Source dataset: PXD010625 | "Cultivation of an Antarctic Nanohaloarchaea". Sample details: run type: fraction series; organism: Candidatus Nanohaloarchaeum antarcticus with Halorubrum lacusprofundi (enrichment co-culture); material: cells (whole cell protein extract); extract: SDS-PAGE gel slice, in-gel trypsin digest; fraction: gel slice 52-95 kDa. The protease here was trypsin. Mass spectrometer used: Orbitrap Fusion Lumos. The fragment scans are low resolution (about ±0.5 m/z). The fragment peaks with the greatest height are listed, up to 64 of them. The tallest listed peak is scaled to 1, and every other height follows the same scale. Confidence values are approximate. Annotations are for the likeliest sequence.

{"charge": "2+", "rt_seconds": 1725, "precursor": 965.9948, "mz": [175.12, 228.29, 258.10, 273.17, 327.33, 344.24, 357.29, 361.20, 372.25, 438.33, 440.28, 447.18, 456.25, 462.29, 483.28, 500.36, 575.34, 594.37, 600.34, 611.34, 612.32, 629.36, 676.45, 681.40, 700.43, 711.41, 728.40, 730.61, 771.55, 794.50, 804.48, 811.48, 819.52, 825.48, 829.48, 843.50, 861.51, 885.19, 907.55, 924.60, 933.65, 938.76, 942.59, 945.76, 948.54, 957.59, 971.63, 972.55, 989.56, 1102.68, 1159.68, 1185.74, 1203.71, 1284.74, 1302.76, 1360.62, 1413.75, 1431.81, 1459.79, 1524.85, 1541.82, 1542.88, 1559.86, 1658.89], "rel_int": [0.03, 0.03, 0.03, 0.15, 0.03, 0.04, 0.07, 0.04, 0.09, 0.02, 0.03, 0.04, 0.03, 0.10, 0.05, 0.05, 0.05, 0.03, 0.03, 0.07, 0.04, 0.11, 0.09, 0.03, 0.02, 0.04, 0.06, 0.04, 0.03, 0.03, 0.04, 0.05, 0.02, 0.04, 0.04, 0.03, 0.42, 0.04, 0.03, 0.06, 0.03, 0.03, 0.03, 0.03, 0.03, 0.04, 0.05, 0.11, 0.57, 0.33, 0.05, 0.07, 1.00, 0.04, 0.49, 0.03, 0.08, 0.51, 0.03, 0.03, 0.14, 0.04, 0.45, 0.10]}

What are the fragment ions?
175.12 -> y1 +R | 361.20 -> y3 +GE | 462.29 -> y4 +T | 575.34 -> y5 +I | 676.45 -> y6 +T | 804.48 -> y7 +Q | 861.51 -> y8 +G | 989.56 -> y9 +Q | 1102.68 -> y10 +I | 1203.71 -> y11 +T | 1302.76 -> y12 +V | 1431.81 -> y13 +E | 1559.86 -> y14 +Q | 1658.89 -> y15 +V | 273.17 -> b3 +SGQ | 372.25 -> b4 +V | 500.36 -> b5 +Q | 629.36 -> b6 +E | 728.40 -> b7 +V | 829.48 -> b8 +T | 942.59 -> b9 +I | 843.50 -> y8-H2O | 971.63 -> y9-H2O | 972.55 -> y9-NH3 | 1185.74 -> y11-H2O | 1284.74 -> y12-H2O | 1413.75 -> y13-H2O | 1541.82 -> y14-H2O | 483.28 -> b5-NH3 | 611.34 -> b6-H2O | 711.41 -> b7-NH3 | 811.48 -> b8-H2O | 924.60 -> b9-H2O | 700.43 -> a7

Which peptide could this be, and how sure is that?
#1 SGQVQEVTIQGQTITGER 99%

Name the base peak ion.
Peak m/z 1203.71 -> y11: the last 11 residues (TIQGQTITGER), charge 1+.

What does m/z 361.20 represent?
The ion y3 accounts for m/z 361.20: the last 3 residues (GER), charge 1+.

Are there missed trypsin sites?
Count: 0.